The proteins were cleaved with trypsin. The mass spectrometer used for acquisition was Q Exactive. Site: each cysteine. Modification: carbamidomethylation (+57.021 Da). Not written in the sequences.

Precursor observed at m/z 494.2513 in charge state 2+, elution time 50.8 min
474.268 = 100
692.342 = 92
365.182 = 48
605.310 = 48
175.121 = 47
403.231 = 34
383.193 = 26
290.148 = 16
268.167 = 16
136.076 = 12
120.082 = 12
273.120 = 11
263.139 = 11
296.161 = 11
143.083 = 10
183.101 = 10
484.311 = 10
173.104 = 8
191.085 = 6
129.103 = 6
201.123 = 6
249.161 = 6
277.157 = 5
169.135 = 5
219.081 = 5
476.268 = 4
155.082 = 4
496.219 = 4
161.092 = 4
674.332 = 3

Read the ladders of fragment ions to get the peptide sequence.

Precursor m/z 494.2513 at 2+ works out to 986.488 Da neutral mass.

y fragments, read from the C-terminus, starting with one water and one proton (19.018):
y1 175.121: +156.103 = R
y2 290.148: +115.027 = D
y3 403.231: +113.083 = L/I
y4 474.268: +71.037 = A
y5 605.310: +131.042 = M
y6 692.342: +87.032 = S
MH+ minus the last y ion: 295.15 = a gap, left open

Starting from a proton (1.007), the b series reads from the N-terminus:
b 296.161: +295.154 = a gap, left open
b 383.193: +87.032 = S

What the steps support is [295.154]SMALDR; they leave the rest open. L is written for L/I.

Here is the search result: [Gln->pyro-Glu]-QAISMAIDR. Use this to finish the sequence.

295.154: [Gln->pyro-Glu]-QAI, 295.153 by calculation
Peptide mass: 986.486 Da (calculated).

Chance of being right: 99%
What each peak is:
175.12,y1+
290.15,y2+
403.23,y3+
474.27,y4+
605.31,y5+
692.34,y6+
296.16,b3+
383.19,b4+
273.12,y2-NH3+
674.33,y6-H2O+
365.18,b4-H2O+
496.22,b5-H2O+
155.08,a2+
268.17,a3+
191.09,internal SM-CO
201.12,internal IS
219.08,internal SM